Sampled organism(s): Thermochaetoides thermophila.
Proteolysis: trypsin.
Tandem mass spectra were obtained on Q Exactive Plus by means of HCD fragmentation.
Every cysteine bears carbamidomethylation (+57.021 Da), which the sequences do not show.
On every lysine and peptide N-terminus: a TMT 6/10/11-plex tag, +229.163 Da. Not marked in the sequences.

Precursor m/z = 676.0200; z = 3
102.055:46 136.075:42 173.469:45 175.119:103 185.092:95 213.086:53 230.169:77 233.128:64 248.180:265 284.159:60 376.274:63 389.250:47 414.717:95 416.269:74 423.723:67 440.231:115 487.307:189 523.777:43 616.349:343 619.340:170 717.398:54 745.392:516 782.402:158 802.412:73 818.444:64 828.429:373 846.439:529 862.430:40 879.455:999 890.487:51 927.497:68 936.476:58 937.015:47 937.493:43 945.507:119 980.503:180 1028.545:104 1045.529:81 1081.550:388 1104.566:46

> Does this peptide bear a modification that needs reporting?
The answer is no.

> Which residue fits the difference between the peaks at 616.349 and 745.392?
The step is 129.043; glutamate (E) has residue mass 129.043 and matches it.

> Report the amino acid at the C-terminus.
Arginine, R.

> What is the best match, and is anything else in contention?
{"SVAEETVTTPYTELTR": "near certain, 99%"}

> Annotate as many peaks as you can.
immonium E 102.055
immonium Y 136.075
y1 175.119
cleaved tag 230.169
y3 389.250
b2 416.269
y7²⁺ 440.231
b3 487.307
b4 616.349
y5 619.340
a5 717.398
b5 745.392
y6 782.402
a6 818.444
b6-H2O 828.429
b6 846.439
y7-NH3 862.430
y7 879.455
b7-H2O 927.497
b7 945.507
y8 980.503
b8-H2O 1028.545
y9 1081.550

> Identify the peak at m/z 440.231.
The ion y7²⁺ gives the peak at m/z 440.231; it corresponds to the last 7 residues (PYTELTR), charge 2+.

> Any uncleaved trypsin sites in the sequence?
No.

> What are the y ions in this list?
y1, y3, y5, y6, y7, y8 and y9.